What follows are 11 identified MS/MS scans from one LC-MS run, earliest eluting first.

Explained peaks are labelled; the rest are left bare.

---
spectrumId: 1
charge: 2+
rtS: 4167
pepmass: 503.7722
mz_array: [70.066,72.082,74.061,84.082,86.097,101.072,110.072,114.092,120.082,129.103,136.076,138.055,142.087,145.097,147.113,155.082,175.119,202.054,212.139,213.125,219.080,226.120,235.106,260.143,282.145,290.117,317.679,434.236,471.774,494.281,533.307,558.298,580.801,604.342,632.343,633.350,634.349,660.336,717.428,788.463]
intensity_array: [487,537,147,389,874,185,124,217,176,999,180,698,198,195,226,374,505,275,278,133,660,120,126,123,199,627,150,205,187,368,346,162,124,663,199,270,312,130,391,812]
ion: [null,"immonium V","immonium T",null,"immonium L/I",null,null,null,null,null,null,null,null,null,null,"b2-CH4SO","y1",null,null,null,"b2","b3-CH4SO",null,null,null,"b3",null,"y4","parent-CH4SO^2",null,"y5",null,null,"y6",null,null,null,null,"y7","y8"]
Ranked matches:
  AM[Oxidation]ALAVTASR	secure
Precursor mass error: +2.1 ppm; Cleavages seen: 6 of 9

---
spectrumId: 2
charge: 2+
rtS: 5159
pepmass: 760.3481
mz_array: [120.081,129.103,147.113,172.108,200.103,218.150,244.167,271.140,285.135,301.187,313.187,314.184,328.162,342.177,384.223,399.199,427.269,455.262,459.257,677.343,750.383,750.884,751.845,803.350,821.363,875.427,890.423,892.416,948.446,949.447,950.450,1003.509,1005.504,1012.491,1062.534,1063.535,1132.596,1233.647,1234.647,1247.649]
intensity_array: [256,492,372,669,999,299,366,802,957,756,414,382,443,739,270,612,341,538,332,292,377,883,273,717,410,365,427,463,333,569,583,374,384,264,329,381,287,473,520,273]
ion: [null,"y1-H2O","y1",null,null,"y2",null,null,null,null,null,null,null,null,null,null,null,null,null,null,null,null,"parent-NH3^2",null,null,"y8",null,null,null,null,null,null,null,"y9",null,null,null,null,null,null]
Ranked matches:
  TGGEYHLNSPDMAK	probable
Precursor mass error: +2.9 ppm; Cleavages seen: 4 of 13

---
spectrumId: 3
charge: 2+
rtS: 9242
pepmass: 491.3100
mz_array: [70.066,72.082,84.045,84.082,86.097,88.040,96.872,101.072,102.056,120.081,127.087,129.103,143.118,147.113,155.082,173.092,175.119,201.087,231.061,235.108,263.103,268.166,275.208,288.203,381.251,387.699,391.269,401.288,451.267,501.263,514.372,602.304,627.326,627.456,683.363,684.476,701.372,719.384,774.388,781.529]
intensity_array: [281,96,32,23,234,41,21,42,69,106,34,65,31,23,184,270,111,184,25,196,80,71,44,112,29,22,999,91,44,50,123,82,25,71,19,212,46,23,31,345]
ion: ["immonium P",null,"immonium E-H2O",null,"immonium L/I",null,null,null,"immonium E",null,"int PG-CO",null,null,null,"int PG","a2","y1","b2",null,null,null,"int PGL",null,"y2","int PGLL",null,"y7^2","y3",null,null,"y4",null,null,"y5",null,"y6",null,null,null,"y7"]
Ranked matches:
  AEPGLLLIR	secure
Precursor mass error: +3.6 ppm; Cleavages seen: 7 of 8

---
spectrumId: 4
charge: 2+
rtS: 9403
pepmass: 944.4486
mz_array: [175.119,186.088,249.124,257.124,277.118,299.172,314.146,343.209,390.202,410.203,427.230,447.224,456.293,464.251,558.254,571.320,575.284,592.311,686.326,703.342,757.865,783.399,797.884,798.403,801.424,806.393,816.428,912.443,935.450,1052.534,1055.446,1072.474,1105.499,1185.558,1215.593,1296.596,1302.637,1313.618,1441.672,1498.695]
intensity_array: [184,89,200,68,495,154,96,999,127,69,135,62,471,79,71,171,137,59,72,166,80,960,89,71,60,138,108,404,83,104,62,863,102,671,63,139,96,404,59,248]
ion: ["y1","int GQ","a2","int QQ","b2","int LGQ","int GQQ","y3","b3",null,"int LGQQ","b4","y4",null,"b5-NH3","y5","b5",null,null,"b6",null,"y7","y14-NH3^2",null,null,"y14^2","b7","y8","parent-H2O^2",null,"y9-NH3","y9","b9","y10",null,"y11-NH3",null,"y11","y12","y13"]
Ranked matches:
  FELGQQLC[Carbamidomethyl]EPDDIPAR	secure
Precursor mass error: -0.3 ppm; Cleavages seen: 12 of 15

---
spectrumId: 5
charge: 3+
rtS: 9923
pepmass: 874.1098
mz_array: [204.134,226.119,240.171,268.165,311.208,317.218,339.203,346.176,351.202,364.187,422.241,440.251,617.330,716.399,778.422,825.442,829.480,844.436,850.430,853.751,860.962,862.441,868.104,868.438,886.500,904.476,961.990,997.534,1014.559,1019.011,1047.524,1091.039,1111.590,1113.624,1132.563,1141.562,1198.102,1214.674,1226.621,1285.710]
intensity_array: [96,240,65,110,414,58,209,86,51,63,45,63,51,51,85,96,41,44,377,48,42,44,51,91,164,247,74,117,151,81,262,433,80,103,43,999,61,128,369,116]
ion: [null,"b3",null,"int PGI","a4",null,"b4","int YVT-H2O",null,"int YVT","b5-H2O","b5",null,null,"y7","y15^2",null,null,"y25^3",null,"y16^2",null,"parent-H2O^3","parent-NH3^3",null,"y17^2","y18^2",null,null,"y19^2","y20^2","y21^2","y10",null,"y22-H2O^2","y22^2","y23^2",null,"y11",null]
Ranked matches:
  APGITSGNDSAPLRGDAYVTFGLGQR	probable
Precursor mass error: +1.3 ppm; Cleavages seen: 13 of 25

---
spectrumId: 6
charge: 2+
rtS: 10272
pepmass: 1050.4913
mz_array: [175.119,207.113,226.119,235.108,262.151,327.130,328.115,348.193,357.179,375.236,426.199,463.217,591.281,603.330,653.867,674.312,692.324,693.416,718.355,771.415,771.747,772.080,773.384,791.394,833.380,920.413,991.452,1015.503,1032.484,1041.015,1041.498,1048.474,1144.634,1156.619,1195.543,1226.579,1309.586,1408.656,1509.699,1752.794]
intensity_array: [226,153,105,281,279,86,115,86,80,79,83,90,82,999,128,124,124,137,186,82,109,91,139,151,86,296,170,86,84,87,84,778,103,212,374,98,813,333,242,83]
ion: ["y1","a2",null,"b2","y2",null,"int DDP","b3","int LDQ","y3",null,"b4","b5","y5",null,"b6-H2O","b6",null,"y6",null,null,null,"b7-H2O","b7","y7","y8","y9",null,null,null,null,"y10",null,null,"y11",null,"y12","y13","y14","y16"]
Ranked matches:
  AYLDQTVNFGASDDPMISR	secure
Precursor mass error: +2.4 ppm; Cleavages seen: 16 of 18

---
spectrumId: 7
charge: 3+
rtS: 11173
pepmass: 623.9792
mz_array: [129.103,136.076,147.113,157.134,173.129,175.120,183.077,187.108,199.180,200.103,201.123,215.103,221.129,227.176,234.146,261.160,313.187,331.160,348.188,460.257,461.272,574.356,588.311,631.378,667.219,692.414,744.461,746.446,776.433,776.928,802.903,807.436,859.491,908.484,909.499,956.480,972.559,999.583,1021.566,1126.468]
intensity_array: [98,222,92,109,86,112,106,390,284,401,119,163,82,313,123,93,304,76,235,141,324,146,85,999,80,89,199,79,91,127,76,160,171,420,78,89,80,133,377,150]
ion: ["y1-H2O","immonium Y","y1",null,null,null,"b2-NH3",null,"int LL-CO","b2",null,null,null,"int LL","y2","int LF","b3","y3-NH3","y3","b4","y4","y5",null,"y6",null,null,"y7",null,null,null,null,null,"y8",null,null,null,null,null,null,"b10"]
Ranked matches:
  AQLFYDSDADLGLLNSK	secure
Precursor mass error: +0.1 ppm; Cleavages seen: 11 of 16

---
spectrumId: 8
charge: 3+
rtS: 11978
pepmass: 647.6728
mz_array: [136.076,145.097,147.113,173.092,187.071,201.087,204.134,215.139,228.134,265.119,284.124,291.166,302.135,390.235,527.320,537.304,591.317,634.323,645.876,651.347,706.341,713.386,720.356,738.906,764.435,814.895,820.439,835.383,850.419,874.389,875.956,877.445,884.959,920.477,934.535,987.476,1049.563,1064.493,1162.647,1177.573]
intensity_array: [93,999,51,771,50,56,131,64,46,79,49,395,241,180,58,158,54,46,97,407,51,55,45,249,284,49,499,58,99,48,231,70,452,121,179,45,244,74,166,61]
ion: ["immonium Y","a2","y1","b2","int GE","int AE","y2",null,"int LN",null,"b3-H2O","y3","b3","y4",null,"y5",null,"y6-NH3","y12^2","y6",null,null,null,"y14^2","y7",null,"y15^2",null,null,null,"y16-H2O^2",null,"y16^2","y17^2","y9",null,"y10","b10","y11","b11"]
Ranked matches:
  TAEYGEKLDGLLNFVSGK	secure
Precursor mass error: +3.8 ppm; Cleavages seen: 16 of 17

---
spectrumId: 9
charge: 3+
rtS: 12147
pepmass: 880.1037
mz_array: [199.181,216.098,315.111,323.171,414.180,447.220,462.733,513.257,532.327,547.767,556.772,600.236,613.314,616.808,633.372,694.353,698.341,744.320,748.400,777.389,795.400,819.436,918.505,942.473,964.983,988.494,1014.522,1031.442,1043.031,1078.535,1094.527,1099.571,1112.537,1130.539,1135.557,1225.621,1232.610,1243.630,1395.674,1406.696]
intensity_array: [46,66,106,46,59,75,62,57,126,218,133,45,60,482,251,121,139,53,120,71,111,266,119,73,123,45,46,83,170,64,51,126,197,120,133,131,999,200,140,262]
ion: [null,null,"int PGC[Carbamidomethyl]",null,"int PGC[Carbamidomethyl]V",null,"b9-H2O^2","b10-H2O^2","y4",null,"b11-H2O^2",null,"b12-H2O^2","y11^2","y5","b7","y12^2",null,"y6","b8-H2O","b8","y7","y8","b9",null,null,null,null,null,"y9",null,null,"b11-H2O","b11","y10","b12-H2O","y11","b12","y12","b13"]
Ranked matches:
  LHGESGITFTSLYPGC[Carbamidomethyl]VADTPLFR	secure
Precursor mass error: -0.2 ppm; Cleavages seen: 13 of 23

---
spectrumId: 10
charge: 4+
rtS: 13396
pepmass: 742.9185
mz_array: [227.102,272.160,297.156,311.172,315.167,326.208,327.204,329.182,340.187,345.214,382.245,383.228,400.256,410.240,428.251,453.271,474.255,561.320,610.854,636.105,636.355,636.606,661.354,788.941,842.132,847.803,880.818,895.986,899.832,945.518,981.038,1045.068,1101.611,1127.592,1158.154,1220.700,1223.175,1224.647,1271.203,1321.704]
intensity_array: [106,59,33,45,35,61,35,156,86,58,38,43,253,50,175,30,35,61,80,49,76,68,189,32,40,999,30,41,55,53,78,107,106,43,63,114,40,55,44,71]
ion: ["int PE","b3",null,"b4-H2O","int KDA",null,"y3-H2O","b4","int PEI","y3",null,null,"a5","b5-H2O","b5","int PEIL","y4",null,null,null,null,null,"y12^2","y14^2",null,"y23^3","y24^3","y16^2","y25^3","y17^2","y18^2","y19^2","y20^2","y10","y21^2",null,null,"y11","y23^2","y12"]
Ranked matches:
  TGLGVPEILQAVVDRVPPPKDALEEPTK	secure
Precursor mass error: +5.7 ppm; Cleavages seen: 15 of 27

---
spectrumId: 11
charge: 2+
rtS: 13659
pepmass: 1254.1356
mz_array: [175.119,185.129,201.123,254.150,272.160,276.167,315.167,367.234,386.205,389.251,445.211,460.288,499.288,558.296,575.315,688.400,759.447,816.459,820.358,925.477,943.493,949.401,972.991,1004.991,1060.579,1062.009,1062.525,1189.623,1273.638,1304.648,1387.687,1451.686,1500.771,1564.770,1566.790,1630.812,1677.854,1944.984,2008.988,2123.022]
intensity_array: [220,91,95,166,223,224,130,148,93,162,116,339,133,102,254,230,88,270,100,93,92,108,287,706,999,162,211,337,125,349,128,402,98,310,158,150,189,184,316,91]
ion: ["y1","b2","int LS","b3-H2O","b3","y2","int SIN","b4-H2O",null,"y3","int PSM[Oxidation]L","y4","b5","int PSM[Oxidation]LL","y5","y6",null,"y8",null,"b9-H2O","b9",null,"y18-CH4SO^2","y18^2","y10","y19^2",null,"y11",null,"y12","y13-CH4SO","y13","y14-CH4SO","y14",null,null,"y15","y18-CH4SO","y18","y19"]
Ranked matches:
  ALSINPSM[Oxidation]LLM[Oxidation]DEPFGALDALTR	secure
Precursor mass error: +4.7 ppm; Cleavages seen: 17 of 22

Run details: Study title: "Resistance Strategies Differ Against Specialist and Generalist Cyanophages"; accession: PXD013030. Sample details: organism: Synechococcus; treatment: cyanophage infection. Digestion protease: trypsin. For these measurements the instrument was Q Exactive and fragmentation was done by HCD.